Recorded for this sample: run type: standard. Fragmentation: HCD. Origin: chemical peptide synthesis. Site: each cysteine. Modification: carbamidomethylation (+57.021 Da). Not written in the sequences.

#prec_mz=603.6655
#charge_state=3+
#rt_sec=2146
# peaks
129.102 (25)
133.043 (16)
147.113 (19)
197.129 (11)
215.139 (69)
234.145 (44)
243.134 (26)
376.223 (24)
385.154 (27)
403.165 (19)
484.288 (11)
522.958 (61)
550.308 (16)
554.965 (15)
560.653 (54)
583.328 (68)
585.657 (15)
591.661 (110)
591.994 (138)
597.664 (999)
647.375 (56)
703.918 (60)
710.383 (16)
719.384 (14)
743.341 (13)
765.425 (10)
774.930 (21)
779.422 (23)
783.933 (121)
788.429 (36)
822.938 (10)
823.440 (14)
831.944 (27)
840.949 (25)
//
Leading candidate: ELCLKWLRPEIHSK (0.99)
PTMs: only the fixed ones | Chemical formula: C82H133N23O21S | Calculated monoisotopic mass: 1807.9767 Da | Precursor error: -1.1 ppm | Share of listed intensity explained: 83% | Precursor neutral mass: 1807.975 Da
Explained peaks:
- y1-H2O, 129.102
- imm(C(cam)), 133.043
- y1, 147.113
- a2, 215.139
- y2, 234.145
- b2, 243.134
- b3-H2O, 385.154
- b3, 403.165
- y4, 484.288
- y12^3, 522.958
- b8^2, 550.308
- y13^3, 560.653
- y9^2, 583.328
- precursor-H2O^3, 597.664
- y10^2, 647.375
- y11^2, 703.918
- y6, 710.383
- y12-H2O^2, 774.930
- b12-H2O^2, 779.422
- y12^2, 783.933
- b12^2, 788.429
- b13-H2O^2, 822.938
- b13-H2O^2+i, 823.440
- b13^2, 831.944